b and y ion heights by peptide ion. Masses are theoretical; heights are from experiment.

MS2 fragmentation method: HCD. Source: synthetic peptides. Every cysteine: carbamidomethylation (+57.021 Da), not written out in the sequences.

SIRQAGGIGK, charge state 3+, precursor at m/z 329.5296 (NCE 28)
[147.113, 81%] [y1+],
[159.113, 8%] [y3++],
[201.123, 67%] [b2+],
[204.134, 100%] [y2+],
[216.134, 7%] [y5++],
[317.218, 14%] [y3+],
[357.224, 51%] [b3+],
[374.240, 23%] [y4+],
[393.733, 71%] [y8++],
[431.261, 42%] [y5+],
[450.275, 13%] [y9++],
[485.283, 30%] [b4+],
[502.298, 9%] [y6+],
[556.320, 7%] [b5+],
[613.342, 8%] [b6+],
[670.363, 14%] [b7+]

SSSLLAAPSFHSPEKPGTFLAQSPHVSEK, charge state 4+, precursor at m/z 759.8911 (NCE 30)
[147.113, 4%] [y1+],
[175.071, 15%] [b2+],
[262.103, 18%] [b3+],
[363.187, 18%] [y3+],
[375.187, 25%] [b4+],
[456.233, 5%] [y8++],
[462.256, 7%] [y4+],
[488.271, 13%] [b5+],
[491.751, 3%] [y9++],
[559.309, 7%] [b6+],
[599.315, 5%] [y5+],
[617.992, 2%] [y17+++],
[630.346, 2%] [b7+],
[672.351, 2%] [y12++],
[692.688, 4%] [y19+++],
[696.367, 19%] [y6+],
[741.711, 4%] [y20+++],
[749.388, 21%] [y14++],
[770.722, 3%] [y21+++],
[783.400, 15%] [y7+],
[803.073, 98%] [y22+++],
[813.417, 8%] [b24+++],
[813.436, 8%] [y15++],
[814.430, 3%] [b9+],
[826.752, 51%] [y23+++],
[850.431, 100%] [y24+++],
[888.126, 72%] [y25+++],
[911.458, 14%] [y8+],
[925.820, 10%] [y26+++],
[926.484, 32%] [y17++],
[954.831, 11%] [y27+++],
[961.499, 3%] [b10+],
[970.000, 15%] [y18++],
[982.495, 25%] [y9+],
[1038.529, 14%] [y19++],
[1095.579, 7%] [y10+],
[1155.579, 3%] [y21++],
[1204.106, 15%] [y22++],
[1239.624, 3%] [y23++],
[1242.648, 4%] [y11+],
[1275.143, 5%] [y24++],
[1497.770, 5%] [y14+]

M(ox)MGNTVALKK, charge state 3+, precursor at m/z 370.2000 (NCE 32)
[147.113, 46%] [y1+],
[194.650, 2%] [y3++],
[230.168, 6%] [y4++],
[275.208, 57%] [y2+],
[279.083, 26%] [b2+],
[279.702, 1%] [y5++],
[336.105, 10%] [b3+],
[388.292, 21%] [y3+],
[415.758, 2%] [y8++],
[450.148, 22%] [b4+],
[459.329, 100%] [y4+],
[551.195, 23%] [b5+],
[558.397, 9%] [y5+],
[659.445, 5%] [y6+],
[773.488, 1%] [y7+],
[830.509, 2%] [y8+]

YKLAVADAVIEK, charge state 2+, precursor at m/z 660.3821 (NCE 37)
[147.113, 44%] [y1+],
[276.155, 55%] [y2+],
[292.166, 92%] [b2+],
[389.239, 100%] [y3+],
[405.250, 74%] [b3+],
[476.287, 16%] [b4+],
[488.308, 36%] [y4+],
[559.345, 50%] [y5+],
[575.355, 10%] [b5+],
[578.850, 9%] [y11++],
[646.392, 3%] [b6+],
[674.372, 23%] [y6+],
[745.409, 52%] [y7+],
[761.419, 4%] [b7+],
[832.456, 11%] [b8+],
[844.477, 34%] [y8+],
[915.515, 61%] [y9+],
[931.525, 7%] [b9+],
[1028.599, 57%] [y10+]

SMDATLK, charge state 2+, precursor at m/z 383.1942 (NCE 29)
[147.113, 38%] [y1+],
[219.080, 10%] [b2+],
[260.197, 30%] [y2+],
[334.107, 2%] [b3+],
[361.245, 13%] [y3+],
[432.282, 18%] [y4+],
[547.309, 100%] [y5+],
[678.349, 18%] [y6+]

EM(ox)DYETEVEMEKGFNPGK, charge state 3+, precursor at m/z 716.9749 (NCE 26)
[147.113, 7%] [y1+],
[277.085, 7%] [b2+],
[301.187, 20%] [y3+],
[392.112, 2%] [b3+],
[504.253, 4%] [y9++],
[568.774, 16%] [y10++],
[618.308, 25%] [y11++],
[619.320, 12%] [y6+],
[682.829, 22%] [y12++],
[733.353, 93%] [y13++],
[747.415, 4%] [y7+],
[797.875, 100%] [y14++],
[876.457, 4%] [y8+],
[879.406, 39%] [y15++],
[936.920, 74%] [y16++],
[1007.498, 8%] [y9+],
[1136.541, 7%] [y10+]